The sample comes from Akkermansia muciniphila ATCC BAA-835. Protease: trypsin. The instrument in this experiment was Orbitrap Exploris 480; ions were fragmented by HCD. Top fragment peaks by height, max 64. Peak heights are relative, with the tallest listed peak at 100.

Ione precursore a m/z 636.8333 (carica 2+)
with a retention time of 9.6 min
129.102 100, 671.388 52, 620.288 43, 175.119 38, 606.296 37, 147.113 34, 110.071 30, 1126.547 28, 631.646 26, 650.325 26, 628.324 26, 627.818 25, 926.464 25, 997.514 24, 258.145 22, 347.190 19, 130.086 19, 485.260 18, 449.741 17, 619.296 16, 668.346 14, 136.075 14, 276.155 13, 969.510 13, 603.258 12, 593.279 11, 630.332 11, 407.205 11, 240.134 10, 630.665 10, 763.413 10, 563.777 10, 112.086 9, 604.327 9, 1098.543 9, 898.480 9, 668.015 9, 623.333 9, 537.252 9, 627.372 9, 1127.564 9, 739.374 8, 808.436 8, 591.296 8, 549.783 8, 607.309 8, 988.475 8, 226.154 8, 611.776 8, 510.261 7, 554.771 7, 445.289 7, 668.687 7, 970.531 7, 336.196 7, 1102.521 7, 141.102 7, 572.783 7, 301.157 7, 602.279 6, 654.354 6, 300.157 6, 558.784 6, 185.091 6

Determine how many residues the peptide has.
Its length is 10 residues.

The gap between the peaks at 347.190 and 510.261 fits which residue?
The difference is 163.071, which corresponds to tyrosine (Y), residue mass 163.063.

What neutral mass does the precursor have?
1271.652 Da, calculated as (m/z − 1.00728) × 2.

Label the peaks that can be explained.
y(1) 147.113, y(2) 276.155, y(3) 347.190, y(4) 510.261, y(5) 623.333, y(9)++ 558.784, b(3) 407.205, b(5) 650.325, b(6) 763.413, b(7) 926.464, b(8) 997.514, b(9) 1126.547, b(9)++ 563.777, y(1)-H2O 129.102, y(1)-NH3 130.086, y(2)-H2O 258.145, y(9)-H2O 1098.543, y(9)-H2O++ 549.783, b(9)-H2O++ 554.771, a(7) 898.480, a(8) 969.510, precursor-H2O++ 627.818, precursor-NH3++ 628.324, imm(R-NH3) 112.086, imm(Y) 136.075

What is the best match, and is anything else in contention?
{"RYSKDLYAEK": "near certain, 99%"}
Likely co-fragmented peptide: AMREDWAKNHPEAAKR, 3+, precursor 637.32. Ions: y(1) 175.119, y(4) 445.289, b(5) 603.258, y(6) 671.388, y(7) 808.436